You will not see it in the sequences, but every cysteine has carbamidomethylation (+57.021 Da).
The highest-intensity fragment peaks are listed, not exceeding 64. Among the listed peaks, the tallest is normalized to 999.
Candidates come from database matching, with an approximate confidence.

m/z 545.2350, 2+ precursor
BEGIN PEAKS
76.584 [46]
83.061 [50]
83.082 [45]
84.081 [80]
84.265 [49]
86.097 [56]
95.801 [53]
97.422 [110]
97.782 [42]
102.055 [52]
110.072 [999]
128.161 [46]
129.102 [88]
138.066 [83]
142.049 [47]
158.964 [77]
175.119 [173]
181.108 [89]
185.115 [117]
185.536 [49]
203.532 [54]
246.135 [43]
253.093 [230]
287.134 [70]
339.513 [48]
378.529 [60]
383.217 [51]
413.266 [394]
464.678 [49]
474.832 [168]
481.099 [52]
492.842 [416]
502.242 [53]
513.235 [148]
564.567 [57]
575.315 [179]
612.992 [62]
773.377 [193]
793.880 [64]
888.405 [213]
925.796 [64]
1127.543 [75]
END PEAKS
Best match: HDM[+15.9949]DSLAER
Certainty: very likely
Alternative assignments: none close
Mods: oxidation on M3
Molecular formula: C42H68N14O18S
Theoretical neutral mass: 1088.4557 Da
Precursor error: -0.2 ppm
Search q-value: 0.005
Residues the ladder does not order: H1-D2, M3-D4, S5-E8
Identified fragments: 86.097 immonium L/I, 102.055 immonium E, 110.072 immonium H, 175.119 y_1, 253.093 b_2, 287.134 y_2-NH3, 513.235 prec-CH4SO(2+), 575.315 y_5, 773.377 y_7-CH4SO, 888.405 y_8-CH4SO

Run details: For digestion, trypsin was used. Data were collected on Q Exactive. Multiply charged fragments may be listed at their singly charged m/z, since the data were charge-deconvoluted.